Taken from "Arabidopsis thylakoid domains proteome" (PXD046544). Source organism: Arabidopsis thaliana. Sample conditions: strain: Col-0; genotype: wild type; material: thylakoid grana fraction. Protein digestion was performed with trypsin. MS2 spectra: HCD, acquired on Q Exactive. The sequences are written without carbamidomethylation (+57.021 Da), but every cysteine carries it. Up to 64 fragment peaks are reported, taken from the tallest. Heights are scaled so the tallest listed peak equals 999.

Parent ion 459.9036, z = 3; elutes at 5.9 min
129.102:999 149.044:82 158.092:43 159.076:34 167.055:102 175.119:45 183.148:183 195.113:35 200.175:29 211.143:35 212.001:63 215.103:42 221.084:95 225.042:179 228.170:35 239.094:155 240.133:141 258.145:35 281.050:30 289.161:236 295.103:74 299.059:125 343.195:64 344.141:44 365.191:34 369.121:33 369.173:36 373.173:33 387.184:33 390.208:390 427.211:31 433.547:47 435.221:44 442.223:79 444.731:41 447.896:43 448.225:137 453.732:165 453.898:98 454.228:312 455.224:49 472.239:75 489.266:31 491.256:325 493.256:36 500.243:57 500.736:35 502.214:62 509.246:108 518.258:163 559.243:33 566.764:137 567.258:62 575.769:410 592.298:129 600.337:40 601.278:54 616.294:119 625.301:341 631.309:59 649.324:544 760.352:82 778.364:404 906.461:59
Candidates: {"KVDEKEGTTTGGR": "high, 99%"}
Chemical formula: C55H96N18O23; Monoisotopic mass: 1376.6896 Da; Share of listed intensity explained: 65%; Bond coverage: 11 of 12; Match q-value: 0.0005; Order taken from the database: none
Identified fragments: 158.092 y1-NH3, 159.076 int(GT), 175.119 y1, 200.175 a2, 211.143 b2-NH3, 215.103 int(VD), 228.170 b2, 240.133 int(EK-H2O), 258.145 int(EK), 289.161 y3, 343.195 b3, 344.141 int(VDE), 365.191 b6(2+), 369.173 int(EKE-H2O), 373.173 int(DEK), 387.184 int(EKE), 390.208 y4, 435.221 b8-H2O(2+), 444.731 y9-H2O(2+), 453.732 y9(2+), 453.898 precursor-H2O(3+), 454.228 precursor-NH3(3+), 472.239 b4, 491.256 y5, 502.214 int(DEKE), 509.246 y10-H2O(2+), 518.258 y10(2+), 566.764 y11-H2O(2+), 567.258 y11-NH3(2+), 575.769 y11(2+), 592.298 y6, 600.337 b5, 616.294 y12-H2O(2+), 625.301 y12(2+), 631.309 y7-H2O, 649.324 y7, 760.352 y8-H2O, 778.364 y8, 906.461 y9